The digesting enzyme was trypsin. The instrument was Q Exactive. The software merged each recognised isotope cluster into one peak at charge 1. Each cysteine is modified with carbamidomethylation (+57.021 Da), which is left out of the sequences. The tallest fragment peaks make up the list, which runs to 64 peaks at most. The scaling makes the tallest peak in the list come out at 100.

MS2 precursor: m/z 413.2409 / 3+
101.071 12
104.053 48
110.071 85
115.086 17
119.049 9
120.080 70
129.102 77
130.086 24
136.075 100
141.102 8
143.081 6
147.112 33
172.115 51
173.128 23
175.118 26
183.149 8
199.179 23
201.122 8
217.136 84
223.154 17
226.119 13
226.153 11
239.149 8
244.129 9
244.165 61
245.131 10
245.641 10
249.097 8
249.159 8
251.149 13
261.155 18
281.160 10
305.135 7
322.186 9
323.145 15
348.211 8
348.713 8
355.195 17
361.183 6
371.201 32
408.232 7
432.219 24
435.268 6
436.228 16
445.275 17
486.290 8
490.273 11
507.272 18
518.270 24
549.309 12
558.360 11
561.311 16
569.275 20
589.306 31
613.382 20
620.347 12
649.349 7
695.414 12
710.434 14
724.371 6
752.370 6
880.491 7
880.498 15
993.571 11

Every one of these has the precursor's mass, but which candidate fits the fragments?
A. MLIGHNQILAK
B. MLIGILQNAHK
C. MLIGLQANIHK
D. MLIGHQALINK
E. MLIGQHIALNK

Answer: E
Matched b and y ions: 4 for A, 4 for B, 4 for C, 7 for D and 9 for E.

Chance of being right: 99%
Fragment annotation: {"y1": 147.112, "y2": 261.155, "y4": 445.275, "y5": 558.360, "y6": 695.414, "y6²⁺": 348.211, "y8": 880.498, "y9": 993.571, "b2": 245.131, "y1-H2O": 129.102, "y1-NH3": 130.086, "y2-NH3": 244.129, "a2": 217.136, "int(HIA)": 322.186, "int(GQH)": 323.145, "int(HIAL)": 435.268, "int(IGQH)": 436.228, "imm. Q": 101.071, "imm. M": 104.053, "imm. H": 110.071}